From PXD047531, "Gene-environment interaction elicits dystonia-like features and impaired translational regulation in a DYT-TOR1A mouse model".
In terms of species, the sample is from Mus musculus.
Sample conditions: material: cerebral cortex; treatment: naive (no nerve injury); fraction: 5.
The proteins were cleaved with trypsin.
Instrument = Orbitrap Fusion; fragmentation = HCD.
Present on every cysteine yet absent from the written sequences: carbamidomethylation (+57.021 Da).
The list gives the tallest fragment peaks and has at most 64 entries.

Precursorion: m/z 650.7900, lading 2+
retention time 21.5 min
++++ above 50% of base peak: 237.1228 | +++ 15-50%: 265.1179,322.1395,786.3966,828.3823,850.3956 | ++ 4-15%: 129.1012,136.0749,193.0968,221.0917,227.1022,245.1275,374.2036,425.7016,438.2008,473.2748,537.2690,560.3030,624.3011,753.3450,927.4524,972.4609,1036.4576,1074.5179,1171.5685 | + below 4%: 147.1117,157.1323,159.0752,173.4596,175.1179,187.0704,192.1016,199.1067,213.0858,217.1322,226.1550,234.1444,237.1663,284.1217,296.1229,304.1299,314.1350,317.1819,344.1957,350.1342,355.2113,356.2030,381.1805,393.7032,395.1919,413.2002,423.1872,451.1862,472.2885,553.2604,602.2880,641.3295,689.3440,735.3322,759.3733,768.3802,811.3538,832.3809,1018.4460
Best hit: TYGEPESVGM[+15.9949]SK
Conf.: very strong
Molecular formula: C54H85N13O22S
Theoretical neutral mass: 1299.5653 Da
Mass error: +0.1 ppm
Matched intensity: 81%
Cleavages seen: 10 of 11
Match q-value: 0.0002
Protein match: Emerin (Emd, O08579)
Position in protein: 105-116
Assigned peaks: 147.1117 y1; 234.1444 y2; 381.1805 y3; 438.2008 y4; 537.2690 y5; 624.3011 y6; 753.3450 y7; 850.3956 y8; 425.7016 y8²⁺; 1036.4576 y10; 265.1179 b2; 322.1395 b3; 451.1862 b4; 129.1012 y1-H2O; 317.1819 y3-CH4SO; 374.2036 y4-CH4SO; 473.2748 y5-CH4SO; 560.3030 y6-CH4SO; 689.3440 y7-CH4SO; 735.3322 y7-H2O; 786.3966 y8-CH4SO; 832.3809 y8-H2O; 393.7032 y8-CH4SO²⁺; 972.4609 y10-CH4SO; 1018.4460 y10-H2O; 304.1299 b3-H2O; 237.1228 a2; 423.1872 a4; 159.0752 GE-CO internal; 187.0704 GE internal; 193.0968 YG-CO internal; 199.1067 EP-CO internal; 221.0917 YG internal; 227.1022 EP internal; 284.1217 GEP internal; 296.1229 PES-H2O internal; 314.1350 PES internal; 350.1342 YGE internal; 413.2002 PESV internal; 136.0749 immonium Y